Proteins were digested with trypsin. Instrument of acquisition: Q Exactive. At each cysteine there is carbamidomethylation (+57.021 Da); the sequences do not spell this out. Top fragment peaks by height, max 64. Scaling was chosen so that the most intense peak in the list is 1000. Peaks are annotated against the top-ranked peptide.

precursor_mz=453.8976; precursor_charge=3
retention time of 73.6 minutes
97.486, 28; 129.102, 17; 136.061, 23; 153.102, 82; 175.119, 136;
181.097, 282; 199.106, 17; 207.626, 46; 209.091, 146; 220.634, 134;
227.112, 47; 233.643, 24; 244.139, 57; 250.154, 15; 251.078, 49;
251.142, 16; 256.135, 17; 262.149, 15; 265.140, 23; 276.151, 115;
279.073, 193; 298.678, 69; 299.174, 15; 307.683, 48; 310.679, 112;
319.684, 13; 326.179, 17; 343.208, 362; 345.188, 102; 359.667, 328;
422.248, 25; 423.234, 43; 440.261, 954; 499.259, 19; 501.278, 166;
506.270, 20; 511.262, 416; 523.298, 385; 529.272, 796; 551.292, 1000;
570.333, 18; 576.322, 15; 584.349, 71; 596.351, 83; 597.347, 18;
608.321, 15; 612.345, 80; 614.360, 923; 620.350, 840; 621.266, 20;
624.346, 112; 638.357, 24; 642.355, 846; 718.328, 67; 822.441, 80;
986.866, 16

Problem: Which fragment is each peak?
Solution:
y1 +R	175.119
y3 +PA	343.208
y4 +P	440.261
y4^2	220.634
y6 +PT[Phospho]	718.328
y6^2	359.667
b2 +SR	244.139
b3 +T	345.188
b5 +PS	529.272
b5^2	265.140
b6 +L	642.355
y3-NH3	326.179
y4-H2O	422.248
y4-NH3	423.234
y5-H3PO4	523.298
y5-H3PO4^2	262.149
y6-H3PO4	620.350
y6-H3PO4^2	310.679
b2-NH3	227.112
b5-H2O	511.262
b5-H2O^2	256.135
b6-H2O	624.346
b8-H3PO4	822.441
a5	501.278
a6	614.360
internal TP-H2O	181.097
internal TP	199.106
internal PT[Phospho]-CO	251.078
internal PT[Phospho]	279.073

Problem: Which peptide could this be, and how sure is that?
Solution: {"SRTPSLPT[Phospho]PPAR": "99%"}

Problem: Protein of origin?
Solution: Microtubule-associated protein tau (MAPT, P57786, Macaca mulatta), residues 228 to 239.

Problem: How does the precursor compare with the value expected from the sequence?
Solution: Computed m/z 453.8975, giving +0.2 ppm error.

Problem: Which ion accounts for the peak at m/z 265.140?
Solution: m/z 265.140 is assigned as b5^2, that is, the first 5 residues (SRTPS), charge 2+.

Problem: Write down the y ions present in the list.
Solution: y1, y3, y4 and y6.